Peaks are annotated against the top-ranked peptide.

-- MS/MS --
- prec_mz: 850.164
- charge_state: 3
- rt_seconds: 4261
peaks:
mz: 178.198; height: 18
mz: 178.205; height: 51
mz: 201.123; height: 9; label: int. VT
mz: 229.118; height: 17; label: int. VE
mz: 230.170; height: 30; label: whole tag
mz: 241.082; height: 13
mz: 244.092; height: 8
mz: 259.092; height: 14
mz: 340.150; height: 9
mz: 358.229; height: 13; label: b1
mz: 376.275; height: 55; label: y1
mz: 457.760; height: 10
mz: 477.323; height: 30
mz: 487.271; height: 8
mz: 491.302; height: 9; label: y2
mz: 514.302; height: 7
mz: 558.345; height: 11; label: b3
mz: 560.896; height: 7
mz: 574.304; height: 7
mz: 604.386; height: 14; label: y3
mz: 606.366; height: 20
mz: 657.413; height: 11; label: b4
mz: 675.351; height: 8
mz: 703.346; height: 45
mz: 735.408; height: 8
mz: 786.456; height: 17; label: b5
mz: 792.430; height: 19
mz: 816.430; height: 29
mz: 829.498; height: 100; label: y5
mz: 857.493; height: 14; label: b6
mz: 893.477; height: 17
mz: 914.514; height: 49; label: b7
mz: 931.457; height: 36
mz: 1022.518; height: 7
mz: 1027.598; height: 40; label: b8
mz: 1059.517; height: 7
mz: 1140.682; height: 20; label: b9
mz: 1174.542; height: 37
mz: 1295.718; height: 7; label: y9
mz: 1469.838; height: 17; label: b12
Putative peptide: [+229.1629]-QVTVEAGILLTDLHPQLDK[+229.1629] - very high
Formula: C109[13C]8H196N26[15N]2O34 | Monoisotopic mass: 2547.4678 Da | Protein match: L-gulonolactone oxidase (Gulo, P58710) | Residues: 84-102 | Organism: Mus musculus | Neutral mass: 2547.470 Da | Stretches of unproven order: V2-T3, T11-D12, L13-H14, P15-Q16
Likely interfering peptide: [+229.1629]-EQSELDQDLEDVEEVEEEETGEETK[+229.1629]/4 at m/z 849.90, with y2 477.323, b2 487.271, b3 574.304, y3 606.366, b4 703.346, y4 735.408, y5 792.430, b5 816.430, y6 893.477, b6 931.457, y7 1022.518, b7 1059.517, b8 1174.542

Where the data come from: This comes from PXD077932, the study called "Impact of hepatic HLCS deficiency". Sampled organism(s): Mus musculus. The sample: run type: fraction series; material: liver; genotype: Hlcs floxed; time: 24 h fasted; tmt mix: eGFP-injected control and iCre-injected Hlcs liver knockout; fraction: 23. The peptides result from digestion with trypsin. Acquisition: HCD on Orbitrap Fusion Lumos.